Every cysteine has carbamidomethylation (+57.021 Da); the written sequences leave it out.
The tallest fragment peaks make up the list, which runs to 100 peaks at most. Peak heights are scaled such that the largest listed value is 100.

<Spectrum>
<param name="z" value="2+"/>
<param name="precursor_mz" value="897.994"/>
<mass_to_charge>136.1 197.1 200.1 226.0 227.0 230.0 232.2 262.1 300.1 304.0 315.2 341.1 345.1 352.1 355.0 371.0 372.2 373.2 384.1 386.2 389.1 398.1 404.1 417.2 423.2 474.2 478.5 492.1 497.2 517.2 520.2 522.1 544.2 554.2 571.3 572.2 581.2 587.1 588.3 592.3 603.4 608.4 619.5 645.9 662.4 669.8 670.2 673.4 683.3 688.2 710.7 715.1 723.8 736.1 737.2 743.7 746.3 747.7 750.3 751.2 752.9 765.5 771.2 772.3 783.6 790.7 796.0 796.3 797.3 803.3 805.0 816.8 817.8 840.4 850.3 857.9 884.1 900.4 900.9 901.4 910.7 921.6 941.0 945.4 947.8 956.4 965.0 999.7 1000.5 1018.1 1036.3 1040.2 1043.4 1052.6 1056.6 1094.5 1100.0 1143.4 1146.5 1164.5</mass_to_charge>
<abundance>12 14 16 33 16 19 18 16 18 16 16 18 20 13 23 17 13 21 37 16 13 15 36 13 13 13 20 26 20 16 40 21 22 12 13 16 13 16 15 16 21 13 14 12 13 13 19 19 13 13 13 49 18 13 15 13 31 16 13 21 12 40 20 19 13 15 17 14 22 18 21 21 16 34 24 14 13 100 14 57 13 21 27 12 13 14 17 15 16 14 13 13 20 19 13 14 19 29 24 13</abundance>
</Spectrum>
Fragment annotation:
y_4: 404.1
a_4: 417.2
a_5: 474.2
y_5: 517.2
b_7: 796.3
y_8: 803.3
y_9: 900.4
y_10: 999.7
y_11: 1146.5
Putative peptide: YLPAGFFVPNTAILGSK
Posterior probability: 0.90
Modifications: none
Chemical formula: C87H131N19O22
Calculated monoisotopic mass: 1793.9716 Da
Explained intensity: 13%
Bond coverage: 6 of 16
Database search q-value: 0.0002
Protein: DNA mismatch repair protein MutS (mutS, Q10YG4)
Position in protein: 641-657
Organism: Trichodesmium erythraeum

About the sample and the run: Sampled organism(s): Trichodesmium erythraeum IMS101. Sample conditions: strain: IMS101. The enzyme used for digestion was trypsin. Instrument used: Orbitrap Fusion. Fragments were measured at unit resolution, so match them within 0.5 m/z.